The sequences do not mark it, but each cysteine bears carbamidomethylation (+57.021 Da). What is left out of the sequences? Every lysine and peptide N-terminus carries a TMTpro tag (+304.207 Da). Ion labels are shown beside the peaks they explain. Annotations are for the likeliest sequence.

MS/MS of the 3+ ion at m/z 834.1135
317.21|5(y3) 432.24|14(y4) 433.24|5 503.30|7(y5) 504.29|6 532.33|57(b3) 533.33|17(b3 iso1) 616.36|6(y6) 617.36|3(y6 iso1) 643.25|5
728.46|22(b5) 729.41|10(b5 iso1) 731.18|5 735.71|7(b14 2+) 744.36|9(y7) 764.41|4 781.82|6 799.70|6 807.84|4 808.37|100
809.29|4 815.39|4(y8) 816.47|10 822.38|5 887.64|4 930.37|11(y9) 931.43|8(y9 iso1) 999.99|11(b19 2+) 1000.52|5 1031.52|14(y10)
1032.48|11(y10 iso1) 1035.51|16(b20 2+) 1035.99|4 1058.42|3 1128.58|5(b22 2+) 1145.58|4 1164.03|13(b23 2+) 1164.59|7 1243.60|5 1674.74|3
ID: AGVPVVPGSSGSGLTDAQLADAAR
Est. probability: 0.90
Modifications: only the fixed ones; Formula: C100[13C]7H179N29[15N]2O37; Mass error: -2.7 ppm; Matched intensity: 56%; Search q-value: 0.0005; Species: Streptomyces formicae; Precursor neutral mass: 2499.319 Da; Residues the ladder does not order: A1-V3, P4-V5, V6-L14

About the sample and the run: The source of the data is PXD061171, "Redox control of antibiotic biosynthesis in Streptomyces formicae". The sample was obtained from Streptomyces formicae. Sample conditions: material: whole-cell biomass; medium: SFM agar; time: 5 days growth. Proteolytic enzyme: trypsin. Acquired on Orbitrap Eclipse with CID. The fragment scans are low resolution (about ±0.5 m/z).